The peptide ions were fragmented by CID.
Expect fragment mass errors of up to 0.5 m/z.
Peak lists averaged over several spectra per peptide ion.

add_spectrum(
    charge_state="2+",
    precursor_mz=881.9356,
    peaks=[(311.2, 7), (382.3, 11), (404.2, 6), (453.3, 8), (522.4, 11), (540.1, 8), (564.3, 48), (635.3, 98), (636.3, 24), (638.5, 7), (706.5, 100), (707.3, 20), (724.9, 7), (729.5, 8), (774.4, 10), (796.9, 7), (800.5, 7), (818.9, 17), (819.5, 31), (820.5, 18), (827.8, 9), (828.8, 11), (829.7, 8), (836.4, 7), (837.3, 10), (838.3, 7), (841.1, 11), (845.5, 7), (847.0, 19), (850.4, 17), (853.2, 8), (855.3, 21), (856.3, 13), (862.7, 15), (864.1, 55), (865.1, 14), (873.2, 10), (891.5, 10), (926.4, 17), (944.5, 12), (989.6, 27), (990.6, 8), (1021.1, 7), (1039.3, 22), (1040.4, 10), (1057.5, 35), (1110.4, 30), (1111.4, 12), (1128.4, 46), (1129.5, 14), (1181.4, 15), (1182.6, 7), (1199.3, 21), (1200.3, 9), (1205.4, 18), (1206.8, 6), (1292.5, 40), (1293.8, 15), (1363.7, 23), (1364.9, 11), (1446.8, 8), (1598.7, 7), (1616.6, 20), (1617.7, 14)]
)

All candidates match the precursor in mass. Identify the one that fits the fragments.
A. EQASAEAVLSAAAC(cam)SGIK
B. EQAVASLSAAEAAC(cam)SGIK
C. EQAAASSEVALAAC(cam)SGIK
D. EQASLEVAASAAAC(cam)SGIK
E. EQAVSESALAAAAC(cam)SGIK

C (EQAAASSEVALAAC(cam)SGIK). Tally of matched b and y ions: 11 for A, 10 for B, 17 for C, 11 for D and 9 for E.

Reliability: 0.99
Identified fragments:
ion	m/z
y4	404.2
y5	564.3
y6	635.3
y7	706.5
y8	819.5
y10	989.6
y12	1205.4
y13	1292.5
y14	1363.7
b8	774.4
b10	944.5
b11	1057.5
b12	1128.4
b15	1446.8
b17	1616.6
b3-H2O	311.2
b4-H2O	382.3
b5-H2O	453.3
b6-H2O	540.1
b9-H2O	855.3
b10-H2O	926.4
b12-H2O	1110.4
b17-H2O	1598.7
a9	845.5
y6 isotope	636.3
y8 isotope	820.5
b9-H2O isotope	856.3
y10 isotope	990.6
b12-H2O isotope	1111.4
b12 isotope	1129.5
b17 isotope	1617.7